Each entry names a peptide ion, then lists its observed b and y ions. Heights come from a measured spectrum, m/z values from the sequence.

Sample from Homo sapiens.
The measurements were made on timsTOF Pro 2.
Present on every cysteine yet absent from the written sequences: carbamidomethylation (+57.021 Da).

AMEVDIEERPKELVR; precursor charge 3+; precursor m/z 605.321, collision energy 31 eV
* Mz: 203.085 rel_int: 51 annotation: b2
* Mz: 332.127 rel_int: 30 annotation: b3
* Mz: 387.271 rel_int: 34 annotation: y3
* Mz: 449.285 rel_int: 64 annotation: y7(2+)
* Mz: 513.806 rel_int: 100 annotation: y8(2+)
* Mz: 546.223 rel_int: 51 annotation: b5
* Mz: 578.328 rel_int: 99 annotation: y9(2+)
* Mz: 634.870 rel_int: 69 annotation: y10(2+)
* Mz: 644.409 rel_int: 23 annotation: y5
* Mz: 659.307 rel_int: 76 annotation: b6
* Mz: 692.383 rel_int: 33 annotation: y11(2+)
* Mz: 741.462 rel_int: 44 annotation: y6
* Mz: 741.917 rel_int: 28 annotation: y12(2+)
* Mz: 806.439 rel_int: 90 annotation: y13(2+)
* Mz: 871.959 rel_int: 31 annotation: y14(2+)

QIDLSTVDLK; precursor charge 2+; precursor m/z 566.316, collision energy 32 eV
* Mz: 242.150 rel_int: 14 annotation: b2
* Mz: 260.197 rel_int: 63 annotation: y2
* Mz: 357.177 rel_int: 82 annotation: b3
* Mz: 375.224 rel_int: 96 annotation: y3
* Mz: 470.261 rel_int: 38 annotation: b4
* Mz: 474.292 rel_int: 64 annotation: y4
* Mz: 575.340 rel_int: 100 annotation: y5
* Mz: 658.341 rel_int: 49 annotation: b6
* Mz: 662.372 rel_int: 88 annotation: y6
* Mz: 775.456 rel_int: 82 annotation: y7
* Mz: 890.483 rel_int: 48 annotation: y8

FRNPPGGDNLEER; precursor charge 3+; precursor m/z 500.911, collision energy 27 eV
* Mz: 304.162 rel_int: 44 annotation: y2
* Mz: 304.177 rel_int: 31 annotation: b2
* Mz: 418.220 rel_int: 100 annotation: b3
* Mz: 421.201 rel_int: 8 annotation: b8(2+)
* Mz: 433.204 rel_int: 19 annotation: y3
* Mz: 493.731 rel_int: 27 annotation: y9(2+)
* Mz: 515.273 rel_int: 29 annotation: b4
* Mz: 534.765 rel_int: 18 annotation: b10(2+)
* Mz: 542.257 rel_int: 25 annotation: y10(2+)
* Mz: 546.288 rel_int: 23 annotation: y4
* Mz: 612.325 rel_int: 12 annotation: b5
* Mz: 660.331 rel_int: 15 annotation: y5
* Mz: 669.347 rel_int: 25 annotation: b6
* Mz: 677.329 rel_int: 12 annotation: y12(2+)
* Mz: 726.368 rel_int: 7 annotation: b7
* Mz: 775.358 rel_int: 14 annotation: y6
* Mz: 832.380 rel_int: 6 annotation: y7
* Mz: 841.395 rel_int: 57 annotation: b8
* Mz: 889.401 rel_int: 36 annotation: y8
* Mz: 955.438 rel_int: 6 annotation: b9
* Mz: 986.454 rel_int: 25 annotation: y9
* Mz: 1083.506 rel_int: 29 annotation: y10

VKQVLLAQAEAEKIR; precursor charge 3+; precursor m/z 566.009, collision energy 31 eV
* Mz: 356.229 rel_int: 66 annotation: b3
* Mz: 416.298 rel_int: 17 annotation: y3
* Mz: 455.298 rel_int: 100 annotation: b4
* Mz: 472.762 rel_int: 17 annotation: y8(2+)
* Mz: 508.280 rel_int: 88 annotation: y9(2+)
* Mz: 616.378 rel_int: 39 annotation: y5
* Mz: 621.364 rel_int: 41 annotation: y11(2+)
* Mz: 734.928 rel_int: 41 annotation: y13(2+)
* Mz: 745.420 rel_int: 33 annotation: y6
* Mz: 752.503 rel_int: 22 annotation: b7
* Mz: 816.457 rel_int: 39 annotation: y7
* Mz: 944.516 rel_int: 33 annotation: y8
* Mz: 1015.553 rel_int: 34 annotation: y9
* Mz: 1128.637 rel_int: 36 annotation: y10

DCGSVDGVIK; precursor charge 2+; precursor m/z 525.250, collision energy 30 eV
* Mz: 276.065 rel_int: 12 annotation: b2
* Mz: 416.287 rel_int: 52 annotation: y4
* Mz: 531.314 rel_int: 40 annotation: y5
* Mz: 630.382 rel_int: 27 annotation: y6
* Mz: 717.414 rel_int: 46 annotation: y7
* Mz: 774.436 rel_int: 100 annotation: y8
* Mz: 790.304 rel_int: 96 annotation: b8

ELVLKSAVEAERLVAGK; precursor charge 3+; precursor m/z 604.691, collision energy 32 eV
* Mz: 243.134 rel_int: 20 annotation: b2
* Mz: 275.171 rel_int: 26 annotation: y3
* Mz: 322.216 rel_int: 13 annotation: y6(2+)
* Mz: 342.202 rel_int: 19 annotation: b3
* Mz: 422.256 rel_int: 10 annotation: y8(2+)
* Mz: 536.311 rel_int: 34 annotation: y10(2+)
* Mz: 615.346 rel_int: 60 annotation: y12(2+)
* Mz: 679.394 rel_int: 19 annotation: y13(2+)
* Mz: 735.936 rel_int: 100 annotation: y14(2+)
* Mz: 843.505 rel_int: 9 annotation: y8
* Mz: 972.547 rel_int: 44 annotation: y9